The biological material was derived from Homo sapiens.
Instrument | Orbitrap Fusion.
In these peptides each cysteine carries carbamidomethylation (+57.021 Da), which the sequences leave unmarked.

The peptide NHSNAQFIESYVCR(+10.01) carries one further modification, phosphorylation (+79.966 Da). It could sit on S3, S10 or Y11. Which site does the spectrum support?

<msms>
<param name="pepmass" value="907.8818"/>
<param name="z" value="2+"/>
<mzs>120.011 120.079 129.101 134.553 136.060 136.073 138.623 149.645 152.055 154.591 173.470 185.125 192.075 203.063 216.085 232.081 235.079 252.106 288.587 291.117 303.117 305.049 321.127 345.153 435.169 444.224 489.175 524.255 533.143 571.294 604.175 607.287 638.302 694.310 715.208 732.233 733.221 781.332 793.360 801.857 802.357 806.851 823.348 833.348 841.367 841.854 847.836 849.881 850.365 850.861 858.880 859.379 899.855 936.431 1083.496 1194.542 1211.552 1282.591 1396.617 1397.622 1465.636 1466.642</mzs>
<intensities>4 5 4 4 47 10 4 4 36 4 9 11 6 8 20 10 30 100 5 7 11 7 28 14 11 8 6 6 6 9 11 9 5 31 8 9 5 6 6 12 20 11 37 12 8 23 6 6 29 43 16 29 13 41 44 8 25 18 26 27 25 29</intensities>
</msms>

Putting the modification on S3 matches y6 at 823.348, y7 at 936.431 and y8 at 1083.496; putting it on S10 does not. A modification at S3 accounts for y6 at 823.348, y7 at 936.431 and y8 at 1083.496, whereas one at Y11 does not. The location is S3: NHS(+79.97)NAQFIESYVCR(+10.01).

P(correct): 99%
Assigned peaks: imm F (120.079); imm Y (136.073); y1 (185.125); b2-NH3 (235.079); b2 (252.106); b3-H3PO4 (321.127); y2 (345.153); b4-H3PO4 (435.169); y3 (444.224); b4 (533.143); b5 (604.175); y4 (607.287); y5 (694.310); b6-NH3 (715.208); b6 (732.233); b7-H3PO4 (781.332); y13-H3PO4++ (801.857); y13-H3PO4++ iso1 (802.357); y6 (823.348); y13-H2O++ (841.854); y13++ (850.861); prec-H3PO4++ (858.880); prec-H3PO4++ iso1 (859.379); y7 (936.431); y8 (1083.496); y9-NH3 (1194.542); y9 (1211.552); y10 (1282.591); y11 (1396.617); y11 iso1 (1397.622); y12-H3PO4 (1465.636); y12-H3PO4 iso1 (1466.642)